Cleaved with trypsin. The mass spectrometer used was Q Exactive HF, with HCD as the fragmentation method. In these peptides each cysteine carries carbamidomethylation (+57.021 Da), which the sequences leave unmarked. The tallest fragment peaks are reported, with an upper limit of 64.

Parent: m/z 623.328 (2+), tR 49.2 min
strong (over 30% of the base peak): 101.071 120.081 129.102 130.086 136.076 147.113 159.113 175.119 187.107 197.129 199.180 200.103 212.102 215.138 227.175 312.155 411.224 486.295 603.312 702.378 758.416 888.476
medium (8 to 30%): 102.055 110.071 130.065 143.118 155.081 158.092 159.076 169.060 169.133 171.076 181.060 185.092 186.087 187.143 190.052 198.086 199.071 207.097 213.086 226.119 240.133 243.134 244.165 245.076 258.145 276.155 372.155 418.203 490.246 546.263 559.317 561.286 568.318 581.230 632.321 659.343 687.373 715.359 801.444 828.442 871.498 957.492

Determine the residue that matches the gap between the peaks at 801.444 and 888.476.
Taking the difference yields 87.032, in agreement with serine (S), residue mass 87.032.

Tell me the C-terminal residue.
R, that is, arginine.

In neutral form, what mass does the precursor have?
1244.641 Da, from (m/z − 1.00728) × 2.

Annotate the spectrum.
{"Imm-Q": 101.071, "Imm-E": 102.055, "y1-NH3": 158.092, "b2": 159.076, "y1": 175.119, "b3-H2O": 212.102, "y5": 603.312, "y6": 702.378, "y7": 801.444, "y8": 888.476}

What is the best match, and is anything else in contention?
ASAQSVVAELDR
Conf.: high, 99%

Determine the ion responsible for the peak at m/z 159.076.
The annotation at m/z 159.076 is b2, which stands for the first 2 residues (AS), charge 1+.

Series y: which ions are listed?
y1, y5, y6, y7 and y8.